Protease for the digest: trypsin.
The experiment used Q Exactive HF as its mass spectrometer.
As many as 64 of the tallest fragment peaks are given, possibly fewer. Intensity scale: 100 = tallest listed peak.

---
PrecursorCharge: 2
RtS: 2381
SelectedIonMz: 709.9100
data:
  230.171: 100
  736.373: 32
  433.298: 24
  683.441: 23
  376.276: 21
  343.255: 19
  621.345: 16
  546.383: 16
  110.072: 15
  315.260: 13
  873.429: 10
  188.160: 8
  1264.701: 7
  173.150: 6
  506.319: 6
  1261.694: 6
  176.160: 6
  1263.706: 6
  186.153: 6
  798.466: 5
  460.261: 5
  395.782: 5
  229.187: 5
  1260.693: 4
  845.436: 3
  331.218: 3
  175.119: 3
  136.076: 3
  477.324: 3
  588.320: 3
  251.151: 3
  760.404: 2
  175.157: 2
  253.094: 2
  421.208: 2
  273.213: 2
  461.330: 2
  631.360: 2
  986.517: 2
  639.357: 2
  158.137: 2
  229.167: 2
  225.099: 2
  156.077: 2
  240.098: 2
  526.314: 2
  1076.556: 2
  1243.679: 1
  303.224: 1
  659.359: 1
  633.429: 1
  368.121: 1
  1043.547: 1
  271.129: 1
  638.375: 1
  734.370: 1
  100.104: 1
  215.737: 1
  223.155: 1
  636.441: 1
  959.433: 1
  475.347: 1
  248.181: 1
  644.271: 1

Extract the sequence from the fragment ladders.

Neutral mass 1417.805 Da (precursor m/z 709.9100, 2+).

y series, read from the C-terminus, beginning at water plus a proton (19.018):
y1 376.276: +357.258 = K(+229.16)
y2 433.298: +57.022 = G
y3 546.383: +113.085 = L/I
y4 683.441: +137.058 = H
y5 798.466: +115.025 = a gap consistent with D
y7 1076.556: +278.090 = a gap, perhaps D + Y, or F + M, or M + M(+15.99)
Step from the final y ion to the whole peptide (MH+): 342.26 = L/I with the terminal +229.16

b ions in order from the N-terminus, measured from a proton (1.007):
b1 343.255: +342.248 = L/I with the terminal +229.16
b2 506.319: +163.064 = Y
b3 621.345: +115.026 = D
b4 736.373: +115.028 = a gap consistent with D
b5 873.429: +137.056 = H
b6 986.517: +113.088 = L/I
b7 1043.547: +57.030 = G
MH+ - H2O - last b ion: 357.26 = K(+229.16)

Result: (tmt)-LYD[gap 115.028]HLGK(tmt), incomplete where a mass is shown. Read L as L or I.

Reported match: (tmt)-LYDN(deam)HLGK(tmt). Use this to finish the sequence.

115.028 Da is N(deam), whose residues add up to 115.027.
Whole peptide: calculated 1417.797 Da, measured 1417.805.

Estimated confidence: 0.99
Fragment annotation: 110.072: imm(H); 136.076: imm(Y); 223.155: int HL-CO; 225.099: int N(deam)H-CO; 230.171: tag ion; 251.151: int HL; 253.094: int N(deam)H; 315.260: a1; 343.255: b1; 368.121: int DN(deam)H; 376.276: y1; 433.298: y2; 506.319: b2; 546.383: y3; 621.345: b3; 683.441: y4; 736.373: b4; 798.466: y5; 845.436: a5; 873.429: b5; 986.517: b6; 1043.547: b7; 1076.556: y7